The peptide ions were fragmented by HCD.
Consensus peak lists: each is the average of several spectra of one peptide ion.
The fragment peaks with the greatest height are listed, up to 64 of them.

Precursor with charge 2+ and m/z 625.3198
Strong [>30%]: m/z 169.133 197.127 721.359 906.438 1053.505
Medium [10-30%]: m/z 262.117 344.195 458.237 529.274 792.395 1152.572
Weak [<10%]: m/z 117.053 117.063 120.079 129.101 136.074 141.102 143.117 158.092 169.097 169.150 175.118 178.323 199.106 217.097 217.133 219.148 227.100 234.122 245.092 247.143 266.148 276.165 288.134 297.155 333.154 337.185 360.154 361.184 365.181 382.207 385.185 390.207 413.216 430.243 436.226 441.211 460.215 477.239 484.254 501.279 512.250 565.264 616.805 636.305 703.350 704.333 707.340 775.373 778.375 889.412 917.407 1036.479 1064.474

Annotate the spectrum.
y6 721.359, a2 169.133, y9 1053.505, b2 197.127, y8 906.438, y7 792.395, internal FN 262.117, b4 458.237, y10 1152.572, b3 344.195, b5 529.274, immonium F 120.079, y6++ 361.184, y9-NH3 1036.479, a5 501.279, y6-NH3 704.333, internal FNA 333.154, y1 175.118, y4 477.239, y8-NH3 889.412, b4-NH3 441.211, b5-NH3 512.250, a4 430.243, internal VF-CO 219.148, parent-NH3++ 616.805, y7-NH3 775.373, internal FN-CO 234.122, y3 390.207, y2 276.165, y4-NH3 460.215, y6-H2O 703.350, y1-NH3 158.092, internal AP 169.097, internal VF 247.143, internal AP-CO 141.102

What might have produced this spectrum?
PVFNAPFSNTR
Estimated probability: 0.99

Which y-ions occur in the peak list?
y1, y2, y3, y4, y6, y7, y8, y9 and y10.

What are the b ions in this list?
b2, b3, b4 and b5.